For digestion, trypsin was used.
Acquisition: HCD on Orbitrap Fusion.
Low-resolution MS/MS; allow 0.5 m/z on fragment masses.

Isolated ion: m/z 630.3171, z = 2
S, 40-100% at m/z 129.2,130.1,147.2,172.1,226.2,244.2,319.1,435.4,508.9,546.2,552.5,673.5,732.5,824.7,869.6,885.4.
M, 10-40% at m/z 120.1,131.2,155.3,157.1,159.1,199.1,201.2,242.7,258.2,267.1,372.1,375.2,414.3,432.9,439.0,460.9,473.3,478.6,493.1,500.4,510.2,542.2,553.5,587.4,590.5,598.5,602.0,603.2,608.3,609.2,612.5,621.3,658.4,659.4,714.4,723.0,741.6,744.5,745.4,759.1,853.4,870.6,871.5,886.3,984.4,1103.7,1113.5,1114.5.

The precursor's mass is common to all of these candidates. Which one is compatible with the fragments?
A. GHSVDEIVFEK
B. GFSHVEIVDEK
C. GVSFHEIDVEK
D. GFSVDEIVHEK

C

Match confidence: confident, 99%
Labelled peaks: 120.1 -> imm F, 129.2 -> a2, 147.2 -> y1, 157.1 -> b2, 226.2 -> b3-H2O, 244.2 -> b3, 258.2 -> y2-H2O, 375.2 -> y3, 435.4 -> y7++, 473.3 -> y4-NH3, 508.9 -> y8++, 510.2 -> b5-H2O, 552.5 -> y9++, 602.0 -> y10++, 603.2 -> y5, 621.3 -> precursor-H2O++, 714.4 -> y6-H2O, 732.5 -> y6, 869.6 -> y7, 870.6 -> y7 13C, 885.4 -> b8, 886.3 -> b8 13C, 984.4 -> b9, 1103.7 -> y9, 1113.5 -> b10